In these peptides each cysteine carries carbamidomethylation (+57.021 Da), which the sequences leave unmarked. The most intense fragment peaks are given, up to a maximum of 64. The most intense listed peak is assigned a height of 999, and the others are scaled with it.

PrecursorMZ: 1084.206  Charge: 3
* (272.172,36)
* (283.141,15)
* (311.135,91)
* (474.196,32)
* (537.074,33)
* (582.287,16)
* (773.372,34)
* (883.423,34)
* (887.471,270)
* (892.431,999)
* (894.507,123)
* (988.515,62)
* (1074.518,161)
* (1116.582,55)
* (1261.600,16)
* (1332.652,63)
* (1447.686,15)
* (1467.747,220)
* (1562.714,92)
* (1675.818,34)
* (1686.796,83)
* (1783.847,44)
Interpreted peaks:
272.17: y2
887.47: y8
988.52: y9
1116.58: y10
1332.65: y12
1686.80: y15
1783.85: y16
892.43: y16^2
311.14: b2
582.29: b5
894.51: b8
1467.75: b13
883.42: y16-18^2
283.14: a2
Best candidate: FYTAVLKAPESPYPPEQSEQTPATQFAPR
Assignment confidence: probable
Other contenders: -
Formula: C149H220N36O46
Cleavages seen: 10 of 28
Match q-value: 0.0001
Protein match: Dehydrogenase subunit (PP_1661, Q88MB3)
Residues: 57-85
Organism: Pseudomonas putida
Neutral mass: 3249.596 Da
Order not fixed by the main ion series: F1-Y2, T3-V5, L6-A8, P9-Y13, P15-Q17, S18-E19, P22-A27, P28-R29

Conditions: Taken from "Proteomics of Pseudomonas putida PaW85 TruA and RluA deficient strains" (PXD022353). This one is from Pseudomonas putida KT2440. Sample details: strain: PaW85 (KT2440 isogenic); material: whole cells; genotype: truA deletion; medium: M9 glucose + casamino acids; time: mid-log phase. The proteins were cleaved with trypsin. The spectra were recorded on LTQ Orbitrap XL.